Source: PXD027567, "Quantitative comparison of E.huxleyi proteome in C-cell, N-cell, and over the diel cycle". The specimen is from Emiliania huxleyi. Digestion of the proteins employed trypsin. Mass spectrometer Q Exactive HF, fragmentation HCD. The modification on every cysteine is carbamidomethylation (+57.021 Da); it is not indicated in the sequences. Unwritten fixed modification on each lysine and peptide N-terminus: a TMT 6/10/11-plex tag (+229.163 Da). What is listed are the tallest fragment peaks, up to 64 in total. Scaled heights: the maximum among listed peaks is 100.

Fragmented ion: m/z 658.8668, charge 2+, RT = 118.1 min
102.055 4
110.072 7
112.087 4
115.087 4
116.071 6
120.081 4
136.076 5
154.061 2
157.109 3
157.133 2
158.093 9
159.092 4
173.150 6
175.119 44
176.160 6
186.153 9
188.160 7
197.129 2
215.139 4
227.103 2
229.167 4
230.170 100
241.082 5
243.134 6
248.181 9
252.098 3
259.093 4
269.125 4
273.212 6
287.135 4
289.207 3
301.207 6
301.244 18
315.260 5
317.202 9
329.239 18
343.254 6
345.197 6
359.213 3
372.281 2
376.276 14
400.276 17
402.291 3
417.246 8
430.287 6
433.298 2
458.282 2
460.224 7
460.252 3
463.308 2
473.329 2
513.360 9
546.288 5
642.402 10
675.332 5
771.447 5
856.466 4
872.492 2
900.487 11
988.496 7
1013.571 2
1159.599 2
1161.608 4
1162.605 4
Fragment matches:
mz,ion
230.170,whole tag
175.119,y1
329.239,b1
301.244,a1
400.276,b2
900.487,b6
642.402,b4
513.360,b3
158.093,y1-NH3
417.246,y3
988.496,y8
771.447,b5
546.288,y4
675.332,y5
287.135,y2-NH3
102.055,immonium E
112.087,immonium R-NH3
157.109,y1-H2O
1013.571,b7
372.281,a2
872.492,a6
Proposed sequence: VALEEELER
Conf.: almost certain, 99%
Alternative assignments: -
Modifications: only the fixed ones
Chemical formula: C54[13C]4H98N13[15N]O20
Error: +0.3 ppm
Intensity explained: 58%
Bonds covered: 8 of 8
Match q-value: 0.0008
Species: Emiliania huxleyi